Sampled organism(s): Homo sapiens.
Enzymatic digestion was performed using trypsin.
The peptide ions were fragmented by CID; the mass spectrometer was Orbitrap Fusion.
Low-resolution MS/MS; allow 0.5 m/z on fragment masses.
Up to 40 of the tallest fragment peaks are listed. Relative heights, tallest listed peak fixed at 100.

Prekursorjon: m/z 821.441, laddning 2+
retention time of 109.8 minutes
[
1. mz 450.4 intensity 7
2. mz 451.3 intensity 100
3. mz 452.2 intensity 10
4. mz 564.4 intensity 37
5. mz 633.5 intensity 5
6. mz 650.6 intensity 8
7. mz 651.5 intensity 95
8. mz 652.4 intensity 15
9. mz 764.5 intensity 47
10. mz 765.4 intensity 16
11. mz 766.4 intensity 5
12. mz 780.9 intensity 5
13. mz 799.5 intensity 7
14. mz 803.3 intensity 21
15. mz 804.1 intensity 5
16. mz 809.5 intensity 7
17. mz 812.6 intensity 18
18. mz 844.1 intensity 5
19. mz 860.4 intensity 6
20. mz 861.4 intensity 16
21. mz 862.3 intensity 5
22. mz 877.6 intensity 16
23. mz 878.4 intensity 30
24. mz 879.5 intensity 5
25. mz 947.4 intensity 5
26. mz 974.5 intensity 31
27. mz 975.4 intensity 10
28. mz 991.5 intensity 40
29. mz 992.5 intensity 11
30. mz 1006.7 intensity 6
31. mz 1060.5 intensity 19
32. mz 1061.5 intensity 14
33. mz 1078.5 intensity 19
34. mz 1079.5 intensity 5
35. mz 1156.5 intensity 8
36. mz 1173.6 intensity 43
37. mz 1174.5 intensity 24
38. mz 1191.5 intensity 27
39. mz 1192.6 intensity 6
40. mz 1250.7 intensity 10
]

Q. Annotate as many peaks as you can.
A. 451.3 -> y1 +K(tmtpro), 564.4 -> y2 +L, 651.5 -> y3 +S, 764.5 -> y4 +I, 877.6 -> y5 +I, 1006.7 -> y6 +E, 1250.7 -> y8 +DE, 878.4 -> b7, 991.5 -> b8 +I, 1078.5 -> b9 +S, 1191.5 -> b10 +L, 633.5 -> y3-H2O, 860.4 -> b7-H2O, 861.4 -> b7-NH3, 1060.5 -> b9-H2O, 1173.6 -> b10-H2O, 812.6 -> p-H2O^2, 452.2 -> y1 M+1, 652.4 -> y3 M+1, 765.4 -> y4 M+1, 862.3 -> b7-NH3 M+1, 879.5 -> b7 M+1, 992.5 -> b8 M+1, 1061.5 -> b9-H2O M+1, 1079.5 -> b9 M+1, 1192.6 -> b10 M+1

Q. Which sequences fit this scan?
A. NNYDEEIISLK(tmtpro) [99%]

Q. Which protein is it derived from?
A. Desmoplakin (DSP, P15924), residues 1353 to 1363.

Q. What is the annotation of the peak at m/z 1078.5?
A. Ion b9 is the peak at m/z 1078.5: the first 9 residues (NNYDEEIIS), charge 1+.

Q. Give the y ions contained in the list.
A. y1, y2, y3, y4, y5, y6 and y8.

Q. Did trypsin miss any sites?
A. No.